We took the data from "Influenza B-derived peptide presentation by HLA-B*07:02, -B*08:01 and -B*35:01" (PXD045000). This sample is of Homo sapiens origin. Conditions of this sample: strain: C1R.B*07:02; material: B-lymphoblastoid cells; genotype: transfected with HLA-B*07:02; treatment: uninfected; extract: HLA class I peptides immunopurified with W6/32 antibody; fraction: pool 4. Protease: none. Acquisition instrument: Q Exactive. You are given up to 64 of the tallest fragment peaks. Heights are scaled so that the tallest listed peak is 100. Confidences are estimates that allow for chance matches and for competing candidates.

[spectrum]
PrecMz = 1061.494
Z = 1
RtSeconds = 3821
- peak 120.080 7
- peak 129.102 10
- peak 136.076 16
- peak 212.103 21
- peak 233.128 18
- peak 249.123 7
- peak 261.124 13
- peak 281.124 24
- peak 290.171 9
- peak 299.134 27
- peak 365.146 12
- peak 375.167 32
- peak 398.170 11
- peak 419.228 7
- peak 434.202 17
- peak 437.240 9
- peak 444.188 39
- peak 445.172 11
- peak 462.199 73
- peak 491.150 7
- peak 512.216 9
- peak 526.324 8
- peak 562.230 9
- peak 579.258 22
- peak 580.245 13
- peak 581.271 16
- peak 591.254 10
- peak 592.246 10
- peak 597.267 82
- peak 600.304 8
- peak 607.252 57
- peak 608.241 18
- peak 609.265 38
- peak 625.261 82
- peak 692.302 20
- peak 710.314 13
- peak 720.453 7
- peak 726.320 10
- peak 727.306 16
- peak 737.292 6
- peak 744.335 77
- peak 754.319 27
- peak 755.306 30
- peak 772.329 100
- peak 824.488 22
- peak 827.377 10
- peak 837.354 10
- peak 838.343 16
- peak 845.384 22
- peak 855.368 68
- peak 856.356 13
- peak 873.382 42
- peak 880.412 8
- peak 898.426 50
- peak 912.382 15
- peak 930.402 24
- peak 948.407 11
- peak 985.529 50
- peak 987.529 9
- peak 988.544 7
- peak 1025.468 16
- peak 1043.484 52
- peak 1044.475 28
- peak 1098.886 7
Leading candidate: YPNSYFTGL, probability 0.99
Modified residues: none
Chemical formula: C51H68N10O15
Calculated mass: 1060.4866 Da
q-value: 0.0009
Source protein: E3 ubiquitin-protein ligase ARIH1 (ARIH1, Q9Y4X5)
Species: Homo sapiens
Neutral mass: 1060.487 Da
Stretches of unproven order: none
Assigned peaks:
mz,ion
290.171,y3
437.240,y4
600.304,y5
898.426,y8
261.124,b2
375.167,b3
462.199,b4
625.261,b5
772.329,b6
873.382,b7
930.402,b8
419.228,y4-H2O
880.412,y8-H2O
444.188,b4-H2O
445.172,b4-NH3
607.252,b5-H2O
608.241,b5-NH3
754.319,b6-H2O
755.306,b6-NH3
855.368,b7-H2O
856.356,b7-NH3
912.382,b8-H2O
233.128,a2
434.202,a4
597.267,a5
744.335,a6
845.384,a7
1043.484,p-H2O
1044.475,p-NH3
212.103,int. PN
249.123,int. FT
281.124,int. PNS-H2O
299.134,int. PNS
365.146,int. NSY
398.170,int. SYF
512.216,int. NSYF
609.265,int. PNSYF
710.314,int. PNSYFT
120.080,imm(F)
136.076,imm(Y)